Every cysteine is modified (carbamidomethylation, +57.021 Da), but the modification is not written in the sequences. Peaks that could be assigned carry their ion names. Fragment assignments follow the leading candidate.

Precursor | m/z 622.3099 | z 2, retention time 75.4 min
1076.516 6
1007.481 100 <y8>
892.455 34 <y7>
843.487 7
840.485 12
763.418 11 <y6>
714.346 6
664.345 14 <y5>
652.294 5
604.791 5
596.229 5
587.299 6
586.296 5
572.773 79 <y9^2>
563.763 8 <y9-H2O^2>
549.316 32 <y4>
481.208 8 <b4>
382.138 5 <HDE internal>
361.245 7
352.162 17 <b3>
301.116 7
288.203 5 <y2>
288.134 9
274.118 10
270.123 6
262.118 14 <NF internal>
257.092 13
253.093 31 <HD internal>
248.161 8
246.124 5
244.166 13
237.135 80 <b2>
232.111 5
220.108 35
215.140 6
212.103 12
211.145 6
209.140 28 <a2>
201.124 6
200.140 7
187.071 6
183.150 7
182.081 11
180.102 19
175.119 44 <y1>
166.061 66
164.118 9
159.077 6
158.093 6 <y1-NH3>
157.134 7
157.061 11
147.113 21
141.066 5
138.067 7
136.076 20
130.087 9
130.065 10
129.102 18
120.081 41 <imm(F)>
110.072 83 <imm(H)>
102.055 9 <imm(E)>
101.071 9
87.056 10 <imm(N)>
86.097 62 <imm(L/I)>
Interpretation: VHDEVDNFLR
Estimated probability: 0.99
Not ruled out: none close
Elemental formula: C54H82N16O18
Bond coverage: 8 of 9
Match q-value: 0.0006

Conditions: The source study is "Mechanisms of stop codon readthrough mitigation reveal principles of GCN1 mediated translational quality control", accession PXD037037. The study's record names Caenorhabditis elegans and Homo sapiens. The enzyme used for digestion was trypsin. Recorded with HCD fragmentation (instrument: Q Exactive HF).